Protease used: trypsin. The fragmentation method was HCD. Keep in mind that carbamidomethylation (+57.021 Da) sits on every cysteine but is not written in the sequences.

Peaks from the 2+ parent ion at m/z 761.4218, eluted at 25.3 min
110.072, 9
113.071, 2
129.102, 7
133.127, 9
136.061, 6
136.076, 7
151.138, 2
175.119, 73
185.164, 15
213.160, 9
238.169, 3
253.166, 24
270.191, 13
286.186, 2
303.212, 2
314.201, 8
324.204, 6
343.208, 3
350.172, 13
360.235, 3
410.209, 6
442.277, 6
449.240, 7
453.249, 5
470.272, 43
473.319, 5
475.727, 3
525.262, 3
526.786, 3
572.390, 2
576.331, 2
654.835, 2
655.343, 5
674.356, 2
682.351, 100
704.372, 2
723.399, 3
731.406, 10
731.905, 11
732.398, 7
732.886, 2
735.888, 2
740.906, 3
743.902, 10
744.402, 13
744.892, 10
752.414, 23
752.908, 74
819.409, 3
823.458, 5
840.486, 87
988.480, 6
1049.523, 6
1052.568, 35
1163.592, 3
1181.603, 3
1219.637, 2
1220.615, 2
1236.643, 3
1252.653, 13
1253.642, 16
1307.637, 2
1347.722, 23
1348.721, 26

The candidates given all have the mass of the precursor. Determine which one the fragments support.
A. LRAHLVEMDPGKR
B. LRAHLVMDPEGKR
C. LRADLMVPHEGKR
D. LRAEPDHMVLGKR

D, peptide LRAEPDHMVLGKR.

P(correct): 99%
Marked peaks: {"110.072": "imm(H)", "175.119": "y1", "185.164": "internal-VL-CO", "213.160": "internal-VL", "253.166": "b2-NH3", "270.191": "b2", "286.186": "y2-NH3", "303.212": "y2", "324.204": "b3-NH3", "343.208": "y3-NH3", "360.235": "y3", "410.209": "b7(2+)", "442.277": "a4", "453.249": "b4-NH3", "470.272": "b4", "473.319": "y4", "475.727": "b8(2+)", "525.262": "b9(2+)", "526.786": "y9(2+)", "572.390": "y5", "674.356": "b12(2+)", "682.351": "b6", "752.414": "precursor-H2O(2+)", "752.908": "precursor-NH3(2+)", "819.409": "b7", "823.458": "y7-NH3", "840.486": "y7", "1049.523": "b9", "1052.568": "y9", "1163.592": "y10-H2O", "1181.603": "y10", "1219.637": "b11", "1252.653": "y11", "1347.722": "b12", "1348.721": "b12 iso1"}